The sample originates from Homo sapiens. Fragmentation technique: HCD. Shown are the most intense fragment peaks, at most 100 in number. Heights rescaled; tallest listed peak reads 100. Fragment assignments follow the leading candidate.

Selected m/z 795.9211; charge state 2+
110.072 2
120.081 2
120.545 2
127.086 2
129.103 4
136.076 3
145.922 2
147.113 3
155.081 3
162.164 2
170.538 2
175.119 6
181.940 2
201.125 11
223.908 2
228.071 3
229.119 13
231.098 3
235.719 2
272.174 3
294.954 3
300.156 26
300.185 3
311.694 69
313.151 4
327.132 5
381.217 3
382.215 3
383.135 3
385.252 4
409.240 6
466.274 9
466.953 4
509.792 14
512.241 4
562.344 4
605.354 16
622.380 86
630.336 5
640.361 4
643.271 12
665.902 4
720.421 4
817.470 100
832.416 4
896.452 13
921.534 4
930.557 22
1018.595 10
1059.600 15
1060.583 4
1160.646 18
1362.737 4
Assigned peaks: 175.12 is y1 | 385.25 is y3 | 720.42 is y6 | 817.47 is y7 | 409.24 is y7 2+ | 930.56 is y8 | 1059.60 is y9 | 1160.65 is y10 | 1362.74 is y12 | 229.12 is b2 | 300.16 is b3 | 605.35 is y5-H2O | 643.27 is b6-H2O | 201.13 is a2 | 231.10 is int TE | 110.07 is Imm-H
Best match: DIAMTELPPTHPIR (confidence 0.99)
Modifications: none | Backbone bonds with an ion: 9 of 13 | Order not fixed by the main ion series: D1-I2, P9-H11, P12-I13